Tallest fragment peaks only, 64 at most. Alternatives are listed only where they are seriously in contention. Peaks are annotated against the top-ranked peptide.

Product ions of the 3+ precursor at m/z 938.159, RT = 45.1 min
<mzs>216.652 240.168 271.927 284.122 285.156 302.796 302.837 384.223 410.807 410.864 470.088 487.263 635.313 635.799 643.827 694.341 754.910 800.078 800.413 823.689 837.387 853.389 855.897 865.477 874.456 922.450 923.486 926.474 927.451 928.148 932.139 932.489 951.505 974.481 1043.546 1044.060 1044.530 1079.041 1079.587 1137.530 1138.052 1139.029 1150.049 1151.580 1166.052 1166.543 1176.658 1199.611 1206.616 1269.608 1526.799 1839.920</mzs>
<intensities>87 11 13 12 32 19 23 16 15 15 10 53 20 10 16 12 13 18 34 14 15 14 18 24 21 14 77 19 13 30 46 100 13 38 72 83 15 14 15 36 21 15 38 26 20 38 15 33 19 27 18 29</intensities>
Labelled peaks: 487.263 is y9^2; 643.827 is y12^2; 694.341 is y13^2; 974.481 is y19^2; 285.156 is b3; 384.223 is b4; 865.477 is b8; 1526.799 is b15; 1839.920 is b18; 1269.608 is y12-NH3; 635.313 is y12-NH3^2; 1150.049 is y22-NH3^2; 1206.616 is y23-NH3^2; 754.910 is b15-H2O^2; 932.139 is precursor-H2O^3; 932.489 is precursor-NH3^3
Putative peptide: GVQVLPRDTASLSTTPSESPRAQATSR
Match confidence: tentative, 60%
Other possibilities: none of these (tentative, 40%)
Neutral mass: 2811.455 Da

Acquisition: In terms of species, the sample is from Mus musculus. Experimental condition: strain: NRAS-mutated mouse melanoma cells; material: cultured melanoma cells; medium: HAM F-12 with 10% fetal bovine serum; extract: anti-ARAF immunoprecipitation, on-bead tryptic digest. The protein sample was treated with trypsin for digestion. MS instrument: Q Exactive HF-X | fragmentation: HCD.